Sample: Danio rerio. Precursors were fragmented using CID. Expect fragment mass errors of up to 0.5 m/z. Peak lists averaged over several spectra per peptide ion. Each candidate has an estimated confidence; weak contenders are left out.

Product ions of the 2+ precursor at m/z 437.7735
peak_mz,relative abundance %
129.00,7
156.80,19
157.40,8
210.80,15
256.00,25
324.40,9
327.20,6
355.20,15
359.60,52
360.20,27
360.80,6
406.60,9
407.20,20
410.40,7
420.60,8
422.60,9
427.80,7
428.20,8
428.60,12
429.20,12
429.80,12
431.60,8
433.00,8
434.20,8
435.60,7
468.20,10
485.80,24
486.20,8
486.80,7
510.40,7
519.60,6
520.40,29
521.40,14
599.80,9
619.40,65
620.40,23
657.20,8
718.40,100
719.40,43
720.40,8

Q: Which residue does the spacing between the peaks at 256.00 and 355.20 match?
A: The interval measures 99.20 and matches valine (V), residue mass 99.07.

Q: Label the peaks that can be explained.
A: 407.20 is y3, 520.40 is y4, 619.40 is y5, 718.40 is y6, 359.60 is y6^2, 256.00 is b3, 355.20 is b4, 468.20 is b5, 327.20 is a4, 428.60 is precursor-H2O^2, 620.40 is y5 M+1, 719.40 is y6 M+1

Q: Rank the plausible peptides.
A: GVVVIPYK
Conf.: 0.98